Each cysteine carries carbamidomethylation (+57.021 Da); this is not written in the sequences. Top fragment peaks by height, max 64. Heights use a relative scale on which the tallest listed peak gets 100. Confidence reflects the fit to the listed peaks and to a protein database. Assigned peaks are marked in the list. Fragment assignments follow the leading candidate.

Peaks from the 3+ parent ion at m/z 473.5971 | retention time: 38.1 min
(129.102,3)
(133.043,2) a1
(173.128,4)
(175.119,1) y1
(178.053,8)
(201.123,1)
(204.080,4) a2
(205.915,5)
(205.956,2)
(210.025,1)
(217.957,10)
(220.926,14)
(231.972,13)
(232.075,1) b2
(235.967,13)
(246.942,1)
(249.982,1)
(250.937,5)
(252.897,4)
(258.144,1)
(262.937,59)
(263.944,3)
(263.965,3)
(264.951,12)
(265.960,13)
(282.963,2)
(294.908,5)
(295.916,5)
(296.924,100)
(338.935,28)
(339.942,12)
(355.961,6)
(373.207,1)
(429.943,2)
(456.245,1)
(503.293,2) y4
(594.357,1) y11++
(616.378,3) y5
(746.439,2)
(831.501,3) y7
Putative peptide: CAGVTVSKLTLNR - good, 90%
PTMs: only the fixed ones | Molecular formula: C59H107N19O19S | Mass error: -1.2 ppm | Matched intensity: 5% | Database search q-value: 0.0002 | Taxon: Glycine max | Observed mass: 1417.769 Da | Order not fixed by the main ion series: C1-A2, G3-V6, S7-K8, T10-N12

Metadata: Recorded for this sample: organism: Glycine max; material: soybean protein isolate; extract: alkaline extraction, acid precipitation, soluble at pH 7.2, ultrafiltration 3 kDa. Digest: trypsin. Tandem mass spectra were obtained on Orbitrap Exploris 480 by means of HCD fragmentation.